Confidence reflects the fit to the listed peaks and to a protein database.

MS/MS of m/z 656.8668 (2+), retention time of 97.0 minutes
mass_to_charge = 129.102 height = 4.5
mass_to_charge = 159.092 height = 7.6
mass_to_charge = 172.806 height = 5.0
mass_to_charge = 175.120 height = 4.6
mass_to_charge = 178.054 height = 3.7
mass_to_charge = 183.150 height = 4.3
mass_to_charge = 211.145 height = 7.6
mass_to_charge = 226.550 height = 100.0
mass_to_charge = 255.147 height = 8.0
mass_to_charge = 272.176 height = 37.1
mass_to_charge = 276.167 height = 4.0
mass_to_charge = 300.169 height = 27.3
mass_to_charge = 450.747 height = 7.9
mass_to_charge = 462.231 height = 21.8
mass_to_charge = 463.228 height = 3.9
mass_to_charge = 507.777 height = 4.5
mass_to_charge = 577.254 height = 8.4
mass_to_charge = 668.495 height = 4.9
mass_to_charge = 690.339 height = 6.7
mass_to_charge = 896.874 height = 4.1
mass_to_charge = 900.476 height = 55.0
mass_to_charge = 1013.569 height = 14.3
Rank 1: WLLPLLN[Deamidated]GETR (confidence 0.99)
Molecular formula: C61H97N15O17 | Precursor mass error: +0.3 ppm | Neutral mass: 1311.719 Da | Stretches of unproven order: W1-L2, P4-L5, G8-E9
Peak annotations:
- 175.120: y1 +R
- 276.167: y2 +T
- 462.231: y4 +GE
- 577.254: y5 +N[Deamidated]
- 690.339: y6 +L
- 900.476: y8 +PL
- 450.747: y8(2+)
- 1013.569: y9 +L
- 300.169: b2 +WL
- 272.176: a2
- 183.150: internal LP-CO
- 211.145: internal LP
- 159.092: imm. W

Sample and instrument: The sample under study is from Fomitopsis pinicola. The digest was prepared with trypsin. Acquisition was done on Orbitrap Exploris 480.